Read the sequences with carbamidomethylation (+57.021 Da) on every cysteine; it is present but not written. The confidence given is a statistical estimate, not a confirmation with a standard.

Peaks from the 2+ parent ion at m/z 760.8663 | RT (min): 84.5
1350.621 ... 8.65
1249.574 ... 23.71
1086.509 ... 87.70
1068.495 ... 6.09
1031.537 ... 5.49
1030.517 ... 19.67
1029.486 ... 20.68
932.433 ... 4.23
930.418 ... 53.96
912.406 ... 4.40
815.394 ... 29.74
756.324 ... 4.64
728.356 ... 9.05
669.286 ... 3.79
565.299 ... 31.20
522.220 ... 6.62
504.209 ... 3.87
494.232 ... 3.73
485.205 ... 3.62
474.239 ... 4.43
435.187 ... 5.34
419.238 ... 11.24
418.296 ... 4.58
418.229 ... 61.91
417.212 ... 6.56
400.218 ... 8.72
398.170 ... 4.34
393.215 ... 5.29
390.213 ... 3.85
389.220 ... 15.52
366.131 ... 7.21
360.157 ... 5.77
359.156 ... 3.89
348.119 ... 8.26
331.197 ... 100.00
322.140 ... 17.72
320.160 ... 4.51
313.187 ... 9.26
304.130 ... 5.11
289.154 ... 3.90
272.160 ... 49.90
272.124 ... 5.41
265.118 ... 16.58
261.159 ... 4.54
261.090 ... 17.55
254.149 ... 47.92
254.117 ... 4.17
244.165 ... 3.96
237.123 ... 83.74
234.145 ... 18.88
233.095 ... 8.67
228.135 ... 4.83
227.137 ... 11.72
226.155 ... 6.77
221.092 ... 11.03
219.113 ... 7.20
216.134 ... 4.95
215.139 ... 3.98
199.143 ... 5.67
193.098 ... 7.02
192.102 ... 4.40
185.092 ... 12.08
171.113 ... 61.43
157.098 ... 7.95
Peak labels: internal GV (157.098); b2 (171.113); internal SP (185.092); internal YG-CO (193.098); internal LT (215.139); y2-H2O (216.134); internal YG (221.092); y2 (234.145); internal TY-CO (237.123); a3 (244.165); b3-H2O (254.149); internal TY (265.118); internal GVD (272.124); b3 (272.160); internal TYG-H2O (304.130); y3-H2O (313.187); internal YGV (320.160); internal TYG (322.140); y3 (331.197); internal DSY-H2O (348.119); internal GVDS (359.156); internal DSY (366.131); internal SYF (398.170); y4-H2O (400.218); b4-H2O (417.212); y4 (418.229); internal YGVD (435.187); b5-H2O (474.239); internal SYFS (485.205); y5 (565.299); y6 (728.356); y7 (815.394); y8-H2O (912.406); y8 (930.418); y9 (1029.486); y10-H2O (1068.495); y10 (1086.509); y11 (1249.574); y12 (1350.621)
Candidate peptides:
1) GLTYGVDSYFSPSK [confident, 99%]
PTMs: none | Formula: C70H101N15O23 | Calculated monoisotopic mass: 1519.7195 Da | Precursor error: -0.9 ppm | Species: Cupriavidus metallidurans | Stretches of unproven order: G1-L2, S13-K14

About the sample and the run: This sample is of Cupriavidus metallidurans CH34 origin. Sample conditions: medium: Tris-buffered mineral salt medium with sodium gluconate. The protease used was trypsin. Acquisition details: instrument Orbitrap Exploris 480, fragmentation HCD.